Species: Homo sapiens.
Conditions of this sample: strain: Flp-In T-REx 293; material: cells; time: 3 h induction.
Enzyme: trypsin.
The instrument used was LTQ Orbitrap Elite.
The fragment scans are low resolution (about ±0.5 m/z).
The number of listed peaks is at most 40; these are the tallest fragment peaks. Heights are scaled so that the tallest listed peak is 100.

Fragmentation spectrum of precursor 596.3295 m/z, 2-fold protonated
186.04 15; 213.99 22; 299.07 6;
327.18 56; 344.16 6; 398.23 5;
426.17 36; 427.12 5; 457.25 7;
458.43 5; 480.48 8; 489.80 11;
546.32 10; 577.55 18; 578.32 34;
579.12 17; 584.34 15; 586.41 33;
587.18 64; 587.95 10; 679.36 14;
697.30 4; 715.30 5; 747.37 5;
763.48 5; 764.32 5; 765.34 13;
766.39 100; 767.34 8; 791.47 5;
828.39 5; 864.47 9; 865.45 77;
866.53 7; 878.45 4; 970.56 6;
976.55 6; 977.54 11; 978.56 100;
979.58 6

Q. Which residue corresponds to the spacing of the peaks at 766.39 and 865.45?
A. The step is 99.06; valine (V) has residue mass 99.07 and matches it.

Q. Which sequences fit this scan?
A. NVLVSEDNVAK(+4.03) - very high, 99%

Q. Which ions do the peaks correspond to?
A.
679.36,y6
766.39,y7
865.45,y8
978.56,y9
489.80,y9^2+
213.99,b2
327.18,b3
426.17,b4
970.56,b9
186.04,a2
299.07,a3
398.23,a4
587.18,prec-18^2+
427.12,b4 isotope
767.34,y7 isotope
866.53,y8 isotope
979.58,y9 isotope

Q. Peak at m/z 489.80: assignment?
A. The annotation at m/z 489.80 is y9^2+, which stands for the last 9 residues (LVSEDNVAK), charge 2+.

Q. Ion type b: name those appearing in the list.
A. b2, b3, b4 and b9.